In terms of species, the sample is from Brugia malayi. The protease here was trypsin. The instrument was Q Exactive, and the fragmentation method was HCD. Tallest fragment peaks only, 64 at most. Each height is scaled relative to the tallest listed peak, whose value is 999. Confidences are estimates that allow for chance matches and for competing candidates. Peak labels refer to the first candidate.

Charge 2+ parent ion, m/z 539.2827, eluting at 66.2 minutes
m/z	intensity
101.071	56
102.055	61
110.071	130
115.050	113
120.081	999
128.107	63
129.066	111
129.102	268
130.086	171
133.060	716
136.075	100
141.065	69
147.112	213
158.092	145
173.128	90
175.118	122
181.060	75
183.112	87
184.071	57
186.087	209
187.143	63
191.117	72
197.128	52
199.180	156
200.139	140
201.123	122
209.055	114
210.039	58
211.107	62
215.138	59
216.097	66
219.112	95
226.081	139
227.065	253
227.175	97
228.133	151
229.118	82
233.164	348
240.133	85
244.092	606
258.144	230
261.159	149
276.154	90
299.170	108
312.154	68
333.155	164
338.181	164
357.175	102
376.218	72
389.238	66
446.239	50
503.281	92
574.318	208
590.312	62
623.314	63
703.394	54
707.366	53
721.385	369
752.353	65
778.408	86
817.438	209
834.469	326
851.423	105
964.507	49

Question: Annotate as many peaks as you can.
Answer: 147.112 [y1], 276.154 [y2], 389.238 [y3], 503.281 [y4], 574.318 [y5], 721.385 [y6], 834.469 [y7], 244.092 [b2], 357.175 [b3], 129.102 [y1-H2O], 130.086 [y1-NH3], 258.144 [y2-H2O], 817.438 [y7-NH3], 226.081 [b2-H2O], 227.065 [b2-NH3], 216.097 [a2], 158.092 [internal-AN-CO], 186.087 [internal-AN], 191.117 [internal-FA-CO], 200.139 [internal-NL-CO], 219.112 [internal-FA], 228.133 [internal-NL], 233.164 [internal-LF-CO], 261.159 [internal-LF], 299.170 [internal-ANL], 333.155 [internal-FAN], 446.239 [internal-LFAN], 101.071 [immonium Q], 102.055 [immonium E], 120.081 [immonium F]

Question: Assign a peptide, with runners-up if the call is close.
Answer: {"DQLFANLEK": 0.99}